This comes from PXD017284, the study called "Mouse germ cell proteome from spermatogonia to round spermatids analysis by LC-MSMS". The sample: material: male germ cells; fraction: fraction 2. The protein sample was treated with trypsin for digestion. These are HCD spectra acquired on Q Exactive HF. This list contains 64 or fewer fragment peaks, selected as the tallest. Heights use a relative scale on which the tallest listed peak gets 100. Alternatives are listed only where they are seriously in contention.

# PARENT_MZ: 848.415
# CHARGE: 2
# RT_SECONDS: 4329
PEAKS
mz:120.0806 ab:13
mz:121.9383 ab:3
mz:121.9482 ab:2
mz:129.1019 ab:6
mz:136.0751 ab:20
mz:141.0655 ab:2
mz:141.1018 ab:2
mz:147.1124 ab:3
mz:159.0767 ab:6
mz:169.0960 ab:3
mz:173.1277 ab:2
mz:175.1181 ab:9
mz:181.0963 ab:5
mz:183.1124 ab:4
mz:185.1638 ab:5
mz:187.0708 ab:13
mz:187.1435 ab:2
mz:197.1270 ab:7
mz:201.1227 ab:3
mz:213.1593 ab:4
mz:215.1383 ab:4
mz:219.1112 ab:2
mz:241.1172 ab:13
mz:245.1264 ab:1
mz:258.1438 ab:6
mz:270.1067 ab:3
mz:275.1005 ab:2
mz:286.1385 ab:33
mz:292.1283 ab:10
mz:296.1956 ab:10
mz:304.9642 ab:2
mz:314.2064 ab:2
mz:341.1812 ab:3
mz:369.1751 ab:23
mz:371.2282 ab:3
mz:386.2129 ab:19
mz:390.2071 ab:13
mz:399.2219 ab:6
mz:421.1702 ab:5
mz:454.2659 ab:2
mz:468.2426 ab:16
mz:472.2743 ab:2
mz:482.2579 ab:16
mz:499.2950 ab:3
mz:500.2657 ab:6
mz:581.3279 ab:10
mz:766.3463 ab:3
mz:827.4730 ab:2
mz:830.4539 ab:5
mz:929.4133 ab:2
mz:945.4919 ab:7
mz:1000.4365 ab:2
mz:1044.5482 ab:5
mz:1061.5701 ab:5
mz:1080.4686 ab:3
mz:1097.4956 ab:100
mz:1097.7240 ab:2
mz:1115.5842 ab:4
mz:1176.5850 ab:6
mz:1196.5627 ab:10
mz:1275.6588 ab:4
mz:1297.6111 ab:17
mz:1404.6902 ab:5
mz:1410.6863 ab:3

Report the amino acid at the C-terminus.
R (arginine).

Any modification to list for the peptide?
No modifications to list.

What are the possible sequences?
YQEVDSFTNLIPNR (99%)

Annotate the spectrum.
y1 (175.12) | y3 (386.21) | y4 (499.30) | y7 (827.47) | y9 (1061.57) | y10 (1176.59) | y11 (1275.66) | y12 (1404.69) | b2 (292.13) | b3 (421.17) | y9-NH3 (1044.55) | b2-NH3 (275.10) | imm. F (120.08) | imm. Y (136.08)

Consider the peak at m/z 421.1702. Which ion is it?
The peak at m/z 421.1702 is b3: the first 3 residues (YQE), charge 1+.

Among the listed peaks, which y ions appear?
y1, y3, y4, y7, y9, y10, y11 and y12.

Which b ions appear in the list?
b2 and b3.

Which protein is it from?
YTH domain-containing protein 1 (Ythdc1, E9Q5K9), residues 570 to 583.